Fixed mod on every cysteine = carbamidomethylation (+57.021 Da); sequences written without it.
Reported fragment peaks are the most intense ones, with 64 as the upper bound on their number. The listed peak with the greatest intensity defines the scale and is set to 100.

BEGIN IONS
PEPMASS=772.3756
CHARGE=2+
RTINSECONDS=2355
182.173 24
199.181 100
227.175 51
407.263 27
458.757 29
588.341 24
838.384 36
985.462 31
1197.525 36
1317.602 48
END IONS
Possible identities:
* LISNMFDNSDFIK [fairly confident]
Modified residues: none
Molecular formula: C69H106N16O22S
Bond coverage: 4 of 12
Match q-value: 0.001
Stretches of unproven order: S3-M5, D7-D10, F11-K13
Fragment matches: 199.181 is a2 | 227.175 is b2 | 838.384 is y7 | 985.462 is y8 | 407.263 is y3

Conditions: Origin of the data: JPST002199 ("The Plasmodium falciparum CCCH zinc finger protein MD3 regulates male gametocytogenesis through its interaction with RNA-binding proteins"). The sample: organism: Plasmodium falciparum. Protease used: trypsin. Spectra were acquired by HCD fragmentation.